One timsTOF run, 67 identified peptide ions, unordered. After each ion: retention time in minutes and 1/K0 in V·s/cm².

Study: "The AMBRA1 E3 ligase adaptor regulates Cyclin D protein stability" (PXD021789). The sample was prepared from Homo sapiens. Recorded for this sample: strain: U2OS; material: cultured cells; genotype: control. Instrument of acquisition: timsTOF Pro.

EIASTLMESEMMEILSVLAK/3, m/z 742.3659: 46.9 min, 1/K0 0.967
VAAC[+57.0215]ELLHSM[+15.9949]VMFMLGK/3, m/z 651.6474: 38.8 min, 1/K0 0.900
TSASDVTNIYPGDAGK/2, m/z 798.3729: 14.7 min, 1/K0 1.037
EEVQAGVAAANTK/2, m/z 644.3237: 7.2 min, 1/K0 0.938
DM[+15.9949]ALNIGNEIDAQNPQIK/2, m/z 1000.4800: 20.8 min, 1/K0 1.160
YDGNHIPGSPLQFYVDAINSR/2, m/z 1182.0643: 29.5 min, 1/K0 1.264
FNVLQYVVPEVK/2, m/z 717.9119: 30.7 min, 1/K0 1.004
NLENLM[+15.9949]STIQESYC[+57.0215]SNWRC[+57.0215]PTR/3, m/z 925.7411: 32.4 min, 1/K0 1.110
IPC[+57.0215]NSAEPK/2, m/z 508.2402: 3.0 min, 1/K0 0.853
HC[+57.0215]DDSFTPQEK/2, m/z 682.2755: 5.2 min, 1/K0 0.951
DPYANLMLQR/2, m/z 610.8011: 19.4 min, 1/K0 0.931
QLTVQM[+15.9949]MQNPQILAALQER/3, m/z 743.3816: 27.1 min, 1/K0 1.002
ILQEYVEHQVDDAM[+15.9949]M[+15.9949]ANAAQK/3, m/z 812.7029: 18.2 min, 1/K0 1.052
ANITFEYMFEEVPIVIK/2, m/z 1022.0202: 37.3 min, 1/K0 1.165
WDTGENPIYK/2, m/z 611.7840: 15.2 min, 1/K0 0.922
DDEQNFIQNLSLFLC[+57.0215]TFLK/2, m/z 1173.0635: 47.1 min, 1/K0 1.267
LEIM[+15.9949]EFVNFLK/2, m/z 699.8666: 33.1 min, 1/K0 1.009
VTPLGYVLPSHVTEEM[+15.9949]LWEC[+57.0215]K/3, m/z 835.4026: 27.6 min, 1/K0 0.972
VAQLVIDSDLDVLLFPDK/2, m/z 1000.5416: 36.3 min, 1/K0 1.210
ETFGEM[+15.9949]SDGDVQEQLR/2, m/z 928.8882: 14.9 min, 1/K0 1.095
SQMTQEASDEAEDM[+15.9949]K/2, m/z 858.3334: 7.3 min, 1/K0 1.039
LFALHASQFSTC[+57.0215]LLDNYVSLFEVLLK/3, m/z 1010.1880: 46.9 min, 1/K0 1.054
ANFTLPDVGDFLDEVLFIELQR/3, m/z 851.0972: 47.0 min, 1/K0 1.042
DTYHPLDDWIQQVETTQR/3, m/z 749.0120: 27.2 min, 1/K0 0.935
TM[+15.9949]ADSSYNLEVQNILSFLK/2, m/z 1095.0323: 37.5 min, 1/K0 1.250
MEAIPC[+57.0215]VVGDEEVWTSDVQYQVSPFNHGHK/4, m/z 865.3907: 28.6 min, 1/K0 1.018
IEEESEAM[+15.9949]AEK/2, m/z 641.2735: 3.8 min, 1/K0 0.927
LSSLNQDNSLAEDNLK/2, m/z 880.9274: 15.9 min, 1/K0 1.103
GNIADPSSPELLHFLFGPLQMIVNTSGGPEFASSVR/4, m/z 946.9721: 38.8 min, 1/K0 1.102
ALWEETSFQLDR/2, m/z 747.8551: 23.6 min, 1/K0 1.026
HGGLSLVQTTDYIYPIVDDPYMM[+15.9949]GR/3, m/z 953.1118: 30.2 min, 1/K0 1.024
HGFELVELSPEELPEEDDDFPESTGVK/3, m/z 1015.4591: 28.5 min, 1/K0 1.046
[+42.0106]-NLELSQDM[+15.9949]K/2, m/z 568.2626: 5.8 min, 1/K0 0.879
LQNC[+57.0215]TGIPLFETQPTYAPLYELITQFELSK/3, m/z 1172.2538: 46.0 min, 1/K0 1.131
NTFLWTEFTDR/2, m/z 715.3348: 27.1 min, 1/K0 1.003
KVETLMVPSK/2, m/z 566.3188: 11.1 min, 1/K0 0.882
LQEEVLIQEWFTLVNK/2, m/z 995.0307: 39.1 min, 1/K0 1.177
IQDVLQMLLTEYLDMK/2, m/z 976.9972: 44.6 min, 1/K0 1.175
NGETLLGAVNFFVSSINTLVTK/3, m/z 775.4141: 47.0 min, 1/K0 1.013
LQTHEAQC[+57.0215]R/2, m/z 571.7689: 4.8 min, 1/K0 0.876
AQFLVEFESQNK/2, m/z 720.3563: 21.4 min, 1/K0 1.016
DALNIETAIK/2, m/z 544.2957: 19.0 min, 1/K0 0.860
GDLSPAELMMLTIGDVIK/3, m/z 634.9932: 43.4 min, 1/K0 0.932
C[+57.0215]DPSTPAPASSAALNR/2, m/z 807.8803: 11.0 min, 1/K0 1.040
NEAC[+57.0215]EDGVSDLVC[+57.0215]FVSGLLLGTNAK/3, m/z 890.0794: 46.9 min, 1/K0 1.091
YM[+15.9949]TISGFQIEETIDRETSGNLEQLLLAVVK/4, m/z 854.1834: 42.9 min, 1/K0 1.031
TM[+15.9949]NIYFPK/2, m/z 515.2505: 14.9 min, 1/K0 0.854
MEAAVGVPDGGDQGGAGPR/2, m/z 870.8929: 18.5 min, 1/K0 1.079
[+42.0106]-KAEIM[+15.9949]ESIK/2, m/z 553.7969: 10.3 min, 1/K0 0.913
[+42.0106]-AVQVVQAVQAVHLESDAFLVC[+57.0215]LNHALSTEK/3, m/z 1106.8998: 45.4 min, 1/K0 1.252
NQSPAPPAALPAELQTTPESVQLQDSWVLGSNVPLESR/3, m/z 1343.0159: 33.4 min, 1/K0 1.205
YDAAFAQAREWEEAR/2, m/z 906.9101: 22.8 min, 1/K0 1.113
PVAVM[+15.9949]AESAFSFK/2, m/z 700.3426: 20.7 min, 1/K0 0.990
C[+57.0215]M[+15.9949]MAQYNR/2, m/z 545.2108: 4.2 min, 1/K0 0.857
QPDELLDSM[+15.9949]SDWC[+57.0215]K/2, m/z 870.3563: 18.9 min, 1/K0 1.076
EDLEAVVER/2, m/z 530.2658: 6.5 min, 1/K0 0.882
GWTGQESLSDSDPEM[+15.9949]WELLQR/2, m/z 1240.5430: 26.2 min, 1/K0 1.263
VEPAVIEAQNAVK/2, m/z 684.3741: 15.7 min, 1/K0 0.995
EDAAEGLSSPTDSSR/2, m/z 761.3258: 3.8 min, 1/K0 1.017
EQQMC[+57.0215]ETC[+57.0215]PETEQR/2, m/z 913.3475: 7.0 min, 1/K0 1.083
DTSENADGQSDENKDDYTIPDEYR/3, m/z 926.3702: 15.0 min, 1/K0 0.955
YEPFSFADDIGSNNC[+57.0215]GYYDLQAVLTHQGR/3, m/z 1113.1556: 32.8 min, 1/K0 1.096
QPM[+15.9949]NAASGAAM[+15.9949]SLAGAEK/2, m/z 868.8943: 12.1 min, 1/K0 1.073
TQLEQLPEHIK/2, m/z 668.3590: 14.0 min, 1/K0 0.996
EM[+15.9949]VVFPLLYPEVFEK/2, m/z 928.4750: 35.7 min, 1/K0 1.138
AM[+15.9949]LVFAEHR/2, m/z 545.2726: 11.3 min, 1/K0 0.890
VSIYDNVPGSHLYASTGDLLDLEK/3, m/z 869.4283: 28.0 min, 1/K0 0.999